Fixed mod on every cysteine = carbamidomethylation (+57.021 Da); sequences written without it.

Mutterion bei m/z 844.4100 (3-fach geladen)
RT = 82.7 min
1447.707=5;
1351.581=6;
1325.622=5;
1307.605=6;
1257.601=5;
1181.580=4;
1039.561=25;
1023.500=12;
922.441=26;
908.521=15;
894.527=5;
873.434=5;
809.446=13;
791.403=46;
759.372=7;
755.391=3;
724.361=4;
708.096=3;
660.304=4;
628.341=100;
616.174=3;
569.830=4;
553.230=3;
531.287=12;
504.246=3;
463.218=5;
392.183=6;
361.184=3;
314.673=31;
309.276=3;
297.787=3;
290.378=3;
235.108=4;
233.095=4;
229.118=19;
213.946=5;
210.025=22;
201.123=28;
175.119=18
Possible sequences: {"RKDLYANNVMSGGTTMYPGIADR isolated at M+1": 0.75, "RKDLYAN[Deamidated]NVMSGGTTMYPGIADR": 0.05, "RKDLYANN[Deamidated]VMSGGTTMYPGIADR": 0.05}
Fragment matches, taking the likeliest candidate:
1447.707=5 unknown;
1351.581=6 unknown;
1325.622=5 y13;
1307.605=6 y13-H2O;
1257.601=5 unknown;
1181.580=4 y11;
1039.561=25 unknown;
1023.500=12 y9;
922.441=26 y8;
908.521=15 unknown;
894.527=5 unknown;
873.434=5 unknown;
809.446=13 unknown;
791.403=46 y7;
759.372=7 unknown;
755.391=3 unknown;
724.361=4 unknown;
708.096=3 unknown;
660.304=4 unknown;
628.341=100 y6;
616.174=3 unknown;
569.830=4 unknown;
553.230=3 unknown;
531.287=12 y5;
504.246=3 unknown;
463.218=5 internal-DLYA;
392.183=6 internal-DLY;
361.184=3 y3;
314.673=31 y6^2;
309.276=3 unknown;
297.787=3 unknown;
290.378=3 unknown;
235.108=4 internal-YA;
233.095=4 internal-TM;
229.118=19 internal-DL;
213.946=5 unknown;
210.025=22 unknown;
201.123=28 internal-DL-CO;
175.119=18 y1

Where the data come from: Taxonomy: Homo sapiens. Sample conditions: material: lung tissue; clinical group: adjacent non-malignant lung tissue; method: nanoLC-MS/MS, Q Exactive Plus, data-dependent, label-free. Fragmentation used: HCD.